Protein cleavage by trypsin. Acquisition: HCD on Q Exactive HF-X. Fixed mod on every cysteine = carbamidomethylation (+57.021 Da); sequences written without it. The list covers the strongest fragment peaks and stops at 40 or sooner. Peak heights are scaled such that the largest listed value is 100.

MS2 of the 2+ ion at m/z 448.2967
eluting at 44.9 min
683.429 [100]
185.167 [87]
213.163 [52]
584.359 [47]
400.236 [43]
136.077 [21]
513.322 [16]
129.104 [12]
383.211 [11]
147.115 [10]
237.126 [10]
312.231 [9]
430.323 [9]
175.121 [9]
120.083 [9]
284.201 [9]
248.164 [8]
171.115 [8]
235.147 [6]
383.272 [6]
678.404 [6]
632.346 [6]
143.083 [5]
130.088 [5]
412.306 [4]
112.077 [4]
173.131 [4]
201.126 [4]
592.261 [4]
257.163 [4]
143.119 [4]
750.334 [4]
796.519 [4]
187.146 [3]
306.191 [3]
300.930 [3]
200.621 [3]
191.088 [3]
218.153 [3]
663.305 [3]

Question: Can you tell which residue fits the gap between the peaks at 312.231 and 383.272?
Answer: The spacing of 71.041 matches alanine (A), whose residue mass is 71.037.

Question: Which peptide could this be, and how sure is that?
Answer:
- VIVALPGAR (0.99)

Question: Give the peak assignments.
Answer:
143.119 → int. VA-CO
171.115 → int. VA
175.121 → y1
185.167 → a2
200.621 → y4^2
213.163 → b2
257.163 → y5^2
284.201 → int. IVA
312.231 → b3
383.211 → y4-NH3
383.272 → b4
400.236 → y4
513.322 → y5
584.359 → y6
683.429 → y7
796.519 → y8